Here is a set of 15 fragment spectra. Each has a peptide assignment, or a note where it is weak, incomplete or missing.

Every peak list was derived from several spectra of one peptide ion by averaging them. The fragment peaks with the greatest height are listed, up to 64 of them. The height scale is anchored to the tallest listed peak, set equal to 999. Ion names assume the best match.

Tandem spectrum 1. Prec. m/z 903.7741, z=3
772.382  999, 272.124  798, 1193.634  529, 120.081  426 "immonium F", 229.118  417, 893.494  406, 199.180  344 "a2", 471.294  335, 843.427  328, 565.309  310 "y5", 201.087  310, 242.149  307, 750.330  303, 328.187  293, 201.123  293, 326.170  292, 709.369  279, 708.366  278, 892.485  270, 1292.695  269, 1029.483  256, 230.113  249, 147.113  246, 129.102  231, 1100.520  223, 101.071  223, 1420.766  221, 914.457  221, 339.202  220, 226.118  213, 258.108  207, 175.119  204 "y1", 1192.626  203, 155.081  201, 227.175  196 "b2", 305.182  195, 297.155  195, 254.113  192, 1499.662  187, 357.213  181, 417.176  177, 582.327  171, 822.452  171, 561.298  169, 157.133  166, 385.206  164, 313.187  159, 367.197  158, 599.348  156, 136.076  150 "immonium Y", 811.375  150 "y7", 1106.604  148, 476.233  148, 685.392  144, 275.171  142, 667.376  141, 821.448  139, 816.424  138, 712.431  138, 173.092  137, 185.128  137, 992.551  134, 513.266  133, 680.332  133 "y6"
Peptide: ILASDVVSPLDVPGFDN[+0.9840]SAMDGYAVR (0.60)

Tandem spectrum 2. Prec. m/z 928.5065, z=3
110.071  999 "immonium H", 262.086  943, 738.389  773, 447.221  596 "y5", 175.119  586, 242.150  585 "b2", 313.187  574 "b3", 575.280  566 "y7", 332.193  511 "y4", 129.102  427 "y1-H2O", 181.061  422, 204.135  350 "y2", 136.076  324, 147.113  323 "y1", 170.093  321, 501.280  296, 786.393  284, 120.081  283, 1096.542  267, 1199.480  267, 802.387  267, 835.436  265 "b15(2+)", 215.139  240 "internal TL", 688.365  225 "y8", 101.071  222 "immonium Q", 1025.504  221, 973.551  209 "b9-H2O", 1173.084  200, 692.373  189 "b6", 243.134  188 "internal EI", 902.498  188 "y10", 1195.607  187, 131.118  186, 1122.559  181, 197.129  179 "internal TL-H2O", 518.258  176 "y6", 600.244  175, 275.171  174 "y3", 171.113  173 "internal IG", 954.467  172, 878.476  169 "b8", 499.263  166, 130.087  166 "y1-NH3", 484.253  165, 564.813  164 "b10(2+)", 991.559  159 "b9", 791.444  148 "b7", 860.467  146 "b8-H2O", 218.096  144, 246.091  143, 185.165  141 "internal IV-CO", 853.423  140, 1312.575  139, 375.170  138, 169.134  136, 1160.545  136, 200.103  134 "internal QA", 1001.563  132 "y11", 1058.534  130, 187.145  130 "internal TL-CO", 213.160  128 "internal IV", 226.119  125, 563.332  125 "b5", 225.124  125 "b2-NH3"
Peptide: IQALHEVSLHINQGEIVTLIGAN[+0.9840]GAGK (0.99)
Share of listed intensity explained: 54%
Residues whose order the peaks leave open: I1-Q2, L4-H5, I11-E15, T18-L19

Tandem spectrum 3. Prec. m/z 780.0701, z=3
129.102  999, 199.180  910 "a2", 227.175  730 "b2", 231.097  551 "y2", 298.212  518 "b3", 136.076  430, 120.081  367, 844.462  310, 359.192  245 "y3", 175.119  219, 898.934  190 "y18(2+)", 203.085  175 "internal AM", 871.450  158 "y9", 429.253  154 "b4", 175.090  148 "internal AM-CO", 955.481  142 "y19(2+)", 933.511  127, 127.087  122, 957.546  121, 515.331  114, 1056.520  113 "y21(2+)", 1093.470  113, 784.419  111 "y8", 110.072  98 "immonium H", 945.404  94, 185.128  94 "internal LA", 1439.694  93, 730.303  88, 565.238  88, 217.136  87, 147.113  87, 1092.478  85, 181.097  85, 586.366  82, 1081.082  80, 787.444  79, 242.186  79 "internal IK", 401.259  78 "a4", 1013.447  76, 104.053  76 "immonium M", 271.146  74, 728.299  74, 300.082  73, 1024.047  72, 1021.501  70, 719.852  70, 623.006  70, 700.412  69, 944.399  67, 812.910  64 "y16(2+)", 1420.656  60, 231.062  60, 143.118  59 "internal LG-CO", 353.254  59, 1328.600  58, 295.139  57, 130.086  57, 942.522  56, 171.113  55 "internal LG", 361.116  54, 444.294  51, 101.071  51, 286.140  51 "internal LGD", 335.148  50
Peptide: ILAMLGDSVTTDHISPAGSIKPD (0.90)
Share of listed intensity explained: 48%
Residues whose order the peaks leave open: G6-D7, S8-I14, P16-I20, P22-D23

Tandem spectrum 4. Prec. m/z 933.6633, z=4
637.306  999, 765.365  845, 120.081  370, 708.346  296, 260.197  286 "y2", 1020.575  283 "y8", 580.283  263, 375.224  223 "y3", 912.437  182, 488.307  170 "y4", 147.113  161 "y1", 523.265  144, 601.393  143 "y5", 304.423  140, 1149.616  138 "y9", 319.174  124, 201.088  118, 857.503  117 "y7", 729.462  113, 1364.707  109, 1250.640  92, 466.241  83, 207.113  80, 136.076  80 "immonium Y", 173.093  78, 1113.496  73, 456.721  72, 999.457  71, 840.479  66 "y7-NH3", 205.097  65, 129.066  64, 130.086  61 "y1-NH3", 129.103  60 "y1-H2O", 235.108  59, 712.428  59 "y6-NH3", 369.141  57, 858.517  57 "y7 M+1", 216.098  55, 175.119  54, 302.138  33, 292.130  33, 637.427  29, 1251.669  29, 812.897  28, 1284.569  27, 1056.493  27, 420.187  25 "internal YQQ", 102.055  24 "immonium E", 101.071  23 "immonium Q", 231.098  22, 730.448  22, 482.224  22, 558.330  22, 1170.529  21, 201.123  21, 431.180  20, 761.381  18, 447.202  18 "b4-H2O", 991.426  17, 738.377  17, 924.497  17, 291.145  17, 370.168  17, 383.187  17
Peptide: IS[+79.9663]ALEEQLQQIRAET[+79.9663]EC[+57.0215]QNT[+79.9663]EYQQLLDIK (0.85)
Share of listed intensity explained: 28%
Residues whose order the peaks leave open: I1-T20

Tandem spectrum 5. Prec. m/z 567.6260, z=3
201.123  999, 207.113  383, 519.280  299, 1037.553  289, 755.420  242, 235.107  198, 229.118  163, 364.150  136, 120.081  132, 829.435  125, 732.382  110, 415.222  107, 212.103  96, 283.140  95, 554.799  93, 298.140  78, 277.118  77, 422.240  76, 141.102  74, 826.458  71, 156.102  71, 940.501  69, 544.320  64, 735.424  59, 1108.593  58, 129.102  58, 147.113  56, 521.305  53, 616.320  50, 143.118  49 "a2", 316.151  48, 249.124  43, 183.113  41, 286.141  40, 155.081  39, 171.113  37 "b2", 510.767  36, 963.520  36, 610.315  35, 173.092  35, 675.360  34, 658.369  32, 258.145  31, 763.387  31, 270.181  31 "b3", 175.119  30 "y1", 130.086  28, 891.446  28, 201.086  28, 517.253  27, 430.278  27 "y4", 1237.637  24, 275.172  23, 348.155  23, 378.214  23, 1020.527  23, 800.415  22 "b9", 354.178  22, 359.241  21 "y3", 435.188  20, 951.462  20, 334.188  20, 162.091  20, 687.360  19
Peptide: IGVLTSGGDAPGMN[+0.9840]AAIR (0.90)
Share of listed intensity explained: 4%
Residues whose order the peaks leave open: I1-G2, L4-D9, A10-N14, A16-I17

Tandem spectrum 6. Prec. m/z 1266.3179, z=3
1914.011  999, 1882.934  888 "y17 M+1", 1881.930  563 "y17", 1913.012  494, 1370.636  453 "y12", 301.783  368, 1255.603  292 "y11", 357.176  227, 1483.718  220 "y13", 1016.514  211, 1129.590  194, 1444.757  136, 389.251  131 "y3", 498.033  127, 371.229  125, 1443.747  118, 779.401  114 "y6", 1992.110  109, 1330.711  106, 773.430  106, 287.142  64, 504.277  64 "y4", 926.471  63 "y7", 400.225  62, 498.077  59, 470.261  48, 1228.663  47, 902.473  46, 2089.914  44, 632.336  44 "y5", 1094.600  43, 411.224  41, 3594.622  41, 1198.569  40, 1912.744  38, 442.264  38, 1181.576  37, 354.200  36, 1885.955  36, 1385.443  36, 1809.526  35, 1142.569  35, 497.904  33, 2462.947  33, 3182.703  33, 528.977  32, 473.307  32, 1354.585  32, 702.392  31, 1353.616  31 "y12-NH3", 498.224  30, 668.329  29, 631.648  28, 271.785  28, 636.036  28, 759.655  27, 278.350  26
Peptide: KAGAGTDAAIDSLKPYLDKGDIIIDGGNTFFQDTIR (0.90)
Share of listed intensity explained: 39%
Residues whose order the peaks leave open: K1-K19, G20-I23, G26-T29, T34-R36

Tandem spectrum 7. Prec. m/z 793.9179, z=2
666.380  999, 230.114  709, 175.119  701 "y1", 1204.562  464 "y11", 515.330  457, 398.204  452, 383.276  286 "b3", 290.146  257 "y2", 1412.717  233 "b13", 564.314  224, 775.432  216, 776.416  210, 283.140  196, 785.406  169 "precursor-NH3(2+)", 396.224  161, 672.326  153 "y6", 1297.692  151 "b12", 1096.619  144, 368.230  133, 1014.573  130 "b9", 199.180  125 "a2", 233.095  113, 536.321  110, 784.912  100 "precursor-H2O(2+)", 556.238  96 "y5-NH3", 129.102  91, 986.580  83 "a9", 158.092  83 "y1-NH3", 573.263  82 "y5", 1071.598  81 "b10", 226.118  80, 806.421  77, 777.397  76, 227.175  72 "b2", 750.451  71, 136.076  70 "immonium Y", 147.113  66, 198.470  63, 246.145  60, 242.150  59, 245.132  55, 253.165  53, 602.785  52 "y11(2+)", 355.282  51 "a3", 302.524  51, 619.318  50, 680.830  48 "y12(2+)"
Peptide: IIRPSANYVGPEDR (0.99)
Share of listed intensity explained: 41%
Residues whose order the peaks leave open: P4-Y8, P11-E12

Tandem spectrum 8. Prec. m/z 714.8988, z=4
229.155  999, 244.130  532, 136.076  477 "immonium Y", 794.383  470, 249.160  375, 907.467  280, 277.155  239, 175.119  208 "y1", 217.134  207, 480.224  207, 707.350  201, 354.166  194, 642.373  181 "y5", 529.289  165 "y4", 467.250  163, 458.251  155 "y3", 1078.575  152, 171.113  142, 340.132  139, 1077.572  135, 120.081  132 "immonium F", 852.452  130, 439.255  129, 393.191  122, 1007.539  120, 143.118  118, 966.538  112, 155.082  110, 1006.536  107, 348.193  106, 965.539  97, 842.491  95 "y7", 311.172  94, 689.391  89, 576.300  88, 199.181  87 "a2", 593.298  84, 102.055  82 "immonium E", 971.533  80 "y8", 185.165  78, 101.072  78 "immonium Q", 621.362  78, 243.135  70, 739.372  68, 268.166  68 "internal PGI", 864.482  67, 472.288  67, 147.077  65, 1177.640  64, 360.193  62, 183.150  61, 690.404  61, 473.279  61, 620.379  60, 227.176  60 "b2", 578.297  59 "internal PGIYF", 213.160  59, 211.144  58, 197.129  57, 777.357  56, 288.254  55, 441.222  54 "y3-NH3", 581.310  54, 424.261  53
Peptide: ILQPGMVLTIEPGIYFIESLLAPWR (0.90)
Share of listed intensity explained: 22%
Residues whose order the peaks leave open: Q3-I17, S19-L20, P23-W24

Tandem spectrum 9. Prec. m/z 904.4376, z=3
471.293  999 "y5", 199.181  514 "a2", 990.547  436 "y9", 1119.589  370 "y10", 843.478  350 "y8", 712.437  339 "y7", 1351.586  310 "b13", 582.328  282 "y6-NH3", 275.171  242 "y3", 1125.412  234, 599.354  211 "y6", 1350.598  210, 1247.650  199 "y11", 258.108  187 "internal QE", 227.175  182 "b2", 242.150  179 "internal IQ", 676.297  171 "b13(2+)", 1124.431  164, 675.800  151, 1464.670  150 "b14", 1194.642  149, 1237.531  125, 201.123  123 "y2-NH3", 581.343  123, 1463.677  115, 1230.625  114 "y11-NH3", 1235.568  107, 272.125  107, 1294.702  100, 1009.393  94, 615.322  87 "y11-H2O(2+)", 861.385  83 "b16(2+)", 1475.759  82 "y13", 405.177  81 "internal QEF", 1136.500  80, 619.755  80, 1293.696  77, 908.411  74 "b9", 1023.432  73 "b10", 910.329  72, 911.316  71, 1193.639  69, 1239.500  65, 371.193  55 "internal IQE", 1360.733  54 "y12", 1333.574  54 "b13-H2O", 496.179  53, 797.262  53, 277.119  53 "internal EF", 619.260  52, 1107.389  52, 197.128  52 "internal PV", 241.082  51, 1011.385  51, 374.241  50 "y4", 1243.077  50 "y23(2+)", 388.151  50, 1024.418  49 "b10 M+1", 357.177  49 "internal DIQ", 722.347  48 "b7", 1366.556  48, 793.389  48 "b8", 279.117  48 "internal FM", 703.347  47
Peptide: IIN[+0.9840]GGEHADN[+0.9840]NVDIQEFMIQPVGAK (0.85); or IIN[+0.9840]GGEHADNN[+0.9840]VDIQEFMIQPVGAK (0.15)
Localization is not certain.
Share of listed intensity explained: 71%
Residues whose order the peaks leave open: N3-H7, N11-V12, G23-K25

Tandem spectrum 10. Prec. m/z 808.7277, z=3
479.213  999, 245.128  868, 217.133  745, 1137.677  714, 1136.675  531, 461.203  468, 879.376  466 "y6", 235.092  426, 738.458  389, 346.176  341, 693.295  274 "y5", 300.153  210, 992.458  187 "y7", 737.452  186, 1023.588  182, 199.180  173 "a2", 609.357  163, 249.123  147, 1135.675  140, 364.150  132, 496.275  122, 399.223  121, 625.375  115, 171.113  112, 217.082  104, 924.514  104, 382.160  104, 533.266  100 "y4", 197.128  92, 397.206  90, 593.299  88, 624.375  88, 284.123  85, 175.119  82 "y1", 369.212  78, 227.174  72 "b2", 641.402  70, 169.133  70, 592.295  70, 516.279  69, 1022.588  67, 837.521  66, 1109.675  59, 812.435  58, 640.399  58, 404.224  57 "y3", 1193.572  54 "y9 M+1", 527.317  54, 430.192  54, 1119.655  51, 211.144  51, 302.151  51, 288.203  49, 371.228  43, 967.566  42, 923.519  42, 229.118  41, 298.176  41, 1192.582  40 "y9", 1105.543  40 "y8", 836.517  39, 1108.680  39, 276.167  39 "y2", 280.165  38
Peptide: IIPVTAFSQN[+0.9840]C[+57.0215]SLIWC[+57.0215]EQTR (0.90)
Share of listed intensity explained: 15%
Residues whose order the peaks leave open: P3-C11

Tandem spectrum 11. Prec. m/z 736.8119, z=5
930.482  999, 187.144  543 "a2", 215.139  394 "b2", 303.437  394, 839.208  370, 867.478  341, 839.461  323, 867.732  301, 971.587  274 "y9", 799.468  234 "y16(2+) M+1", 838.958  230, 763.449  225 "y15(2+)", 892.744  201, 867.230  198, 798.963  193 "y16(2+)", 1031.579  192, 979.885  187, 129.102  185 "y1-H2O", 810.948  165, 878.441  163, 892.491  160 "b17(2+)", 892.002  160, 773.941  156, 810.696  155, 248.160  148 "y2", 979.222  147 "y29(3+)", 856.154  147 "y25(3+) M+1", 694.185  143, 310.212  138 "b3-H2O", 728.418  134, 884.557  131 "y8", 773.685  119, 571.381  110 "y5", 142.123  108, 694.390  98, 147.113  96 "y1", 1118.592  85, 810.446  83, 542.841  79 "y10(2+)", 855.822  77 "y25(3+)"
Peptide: ITLNM[+15.9949]GVGEAIADKKLLDNAAADLAAISGQKPLITK (0.90)
Share of listed intensity explained: 38%
Residues whose order the peaks leave open: I1-T2, L3-V7, G8-I11, A12-L17, D18-A20, A22-A26, G29-K31, P32-I34

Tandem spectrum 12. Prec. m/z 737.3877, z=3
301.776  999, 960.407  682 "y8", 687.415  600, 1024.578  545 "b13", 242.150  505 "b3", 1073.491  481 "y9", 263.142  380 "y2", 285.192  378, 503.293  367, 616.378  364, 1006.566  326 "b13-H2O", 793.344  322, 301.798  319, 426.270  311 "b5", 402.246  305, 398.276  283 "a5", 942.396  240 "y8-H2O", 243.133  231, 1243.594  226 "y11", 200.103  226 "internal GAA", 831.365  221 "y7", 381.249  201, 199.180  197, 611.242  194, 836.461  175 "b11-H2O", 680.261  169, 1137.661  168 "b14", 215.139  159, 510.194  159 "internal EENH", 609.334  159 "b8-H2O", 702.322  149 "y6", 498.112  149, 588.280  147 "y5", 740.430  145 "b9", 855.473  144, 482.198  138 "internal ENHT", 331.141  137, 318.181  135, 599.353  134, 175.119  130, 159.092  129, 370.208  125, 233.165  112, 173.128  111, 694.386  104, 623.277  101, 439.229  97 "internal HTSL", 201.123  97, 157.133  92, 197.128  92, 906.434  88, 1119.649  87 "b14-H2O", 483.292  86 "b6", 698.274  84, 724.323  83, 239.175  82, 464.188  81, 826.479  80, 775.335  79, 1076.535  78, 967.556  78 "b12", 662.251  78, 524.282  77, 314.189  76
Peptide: IGAAIGSGIGGLGLIEENHTSLM (0.99)
Share of listed intensity explained: 45%
Residues whose order the peaks leave open: I1-A3, A4-I5, S7-I9, G10-L12, H19-S21, L22-M23

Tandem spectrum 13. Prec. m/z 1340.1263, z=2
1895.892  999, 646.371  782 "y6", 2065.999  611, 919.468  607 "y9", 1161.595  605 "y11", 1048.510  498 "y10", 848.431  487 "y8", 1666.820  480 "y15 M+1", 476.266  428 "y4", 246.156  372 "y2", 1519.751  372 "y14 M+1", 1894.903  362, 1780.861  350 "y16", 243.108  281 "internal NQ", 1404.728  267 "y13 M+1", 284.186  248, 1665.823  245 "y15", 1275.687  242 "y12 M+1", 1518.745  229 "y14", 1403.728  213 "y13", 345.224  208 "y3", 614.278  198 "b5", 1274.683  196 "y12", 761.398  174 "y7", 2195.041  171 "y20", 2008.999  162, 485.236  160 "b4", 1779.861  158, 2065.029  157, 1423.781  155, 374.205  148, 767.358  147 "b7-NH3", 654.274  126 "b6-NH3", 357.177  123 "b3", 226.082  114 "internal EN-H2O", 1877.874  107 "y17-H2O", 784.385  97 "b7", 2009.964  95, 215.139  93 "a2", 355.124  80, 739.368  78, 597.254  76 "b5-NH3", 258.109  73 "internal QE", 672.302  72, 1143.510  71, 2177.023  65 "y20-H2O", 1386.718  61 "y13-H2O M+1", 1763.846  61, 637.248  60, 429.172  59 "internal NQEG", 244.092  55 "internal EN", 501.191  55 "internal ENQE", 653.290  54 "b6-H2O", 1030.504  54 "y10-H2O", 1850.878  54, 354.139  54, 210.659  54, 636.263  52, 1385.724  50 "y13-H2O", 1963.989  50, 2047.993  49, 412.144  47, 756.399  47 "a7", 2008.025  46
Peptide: IENQEGLN[+0.9840]N[+0.9840]FDEILEASDGIMVAR (0.99)
Share of listed intensity explained: 70%
Residues whose order the peaks leave open: I1-N3, G6-L7, G19-I20, A23-R24

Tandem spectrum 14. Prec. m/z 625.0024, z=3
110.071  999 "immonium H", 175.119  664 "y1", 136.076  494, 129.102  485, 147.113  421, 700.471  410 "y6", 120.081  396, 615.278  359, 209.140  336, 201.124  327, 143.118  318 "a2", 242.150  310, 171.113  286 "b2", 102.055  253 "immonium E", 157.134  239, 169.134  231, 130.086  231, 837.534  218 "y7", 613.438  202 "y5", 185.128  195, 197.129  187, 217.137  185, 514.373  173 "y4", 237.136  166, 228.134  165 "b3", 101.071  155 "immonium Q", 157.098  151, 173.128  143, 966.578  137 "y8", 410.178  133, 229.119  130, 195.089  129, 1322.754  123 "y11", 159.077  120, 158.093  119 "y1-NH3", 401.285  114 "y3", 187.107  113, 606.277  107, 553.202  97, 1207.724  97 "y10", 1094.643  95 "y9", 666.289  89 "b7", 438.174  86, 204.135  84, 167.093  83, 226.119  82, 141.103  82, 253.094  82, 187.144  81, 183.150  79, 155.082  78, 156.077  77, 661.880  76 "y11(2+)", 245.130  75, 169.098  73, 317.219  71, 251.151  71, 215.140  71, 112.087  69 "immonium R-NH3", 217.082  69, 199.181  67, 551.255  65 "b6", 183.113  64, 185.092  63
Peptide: IGGEGHN[+0.9840]LQEHSVILIR (0.99)
Share of listed intensity explained: 40%
Residues whose order the peaks leave open: I1-G2, E4-H6

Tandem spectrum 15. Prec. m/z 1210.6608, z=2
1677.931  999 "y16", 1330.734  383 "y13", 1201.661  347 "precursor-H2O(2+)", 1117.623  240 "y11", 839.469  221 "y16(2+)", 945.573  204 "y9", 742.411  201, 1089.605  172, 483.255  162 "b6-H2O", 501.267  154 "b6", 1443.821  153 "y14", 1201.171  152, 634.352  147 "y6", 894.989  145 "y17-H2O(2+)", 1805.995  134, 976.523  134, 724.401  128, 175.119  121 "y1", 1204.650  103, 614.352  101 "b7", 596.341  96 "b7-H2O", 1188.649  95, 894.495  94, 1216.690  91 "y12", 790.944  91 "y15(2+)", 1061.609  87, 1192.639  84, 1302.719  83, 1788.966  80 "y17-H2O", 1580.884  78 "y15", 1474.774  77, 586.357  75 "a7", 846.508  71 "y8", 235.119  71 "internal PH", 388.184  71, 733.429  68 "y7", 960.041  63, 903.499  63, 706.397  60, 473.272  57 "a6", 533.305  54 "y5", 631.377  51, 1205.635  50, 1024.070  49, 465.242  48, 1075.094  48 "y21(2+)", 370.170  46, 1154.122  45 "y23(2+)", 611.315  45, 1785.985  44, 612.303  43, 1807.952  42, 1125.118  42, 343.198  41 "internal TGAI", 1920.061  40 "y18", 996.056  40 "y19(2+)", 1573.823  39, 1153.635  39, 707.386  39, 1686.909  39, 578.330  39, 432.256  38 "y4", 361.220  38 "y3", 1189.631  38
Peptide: IGTTGAIQ[+0.9840]PHINVGDVLVTTASVR (0.98)
Share of listed intensity explained: 64%
Residues whose order the peaks leave open: G2-T3, T4-G5, G14-D15, S22-V23

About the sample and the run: The sample was taken from Escherichia coli. Fragmentation by HCD.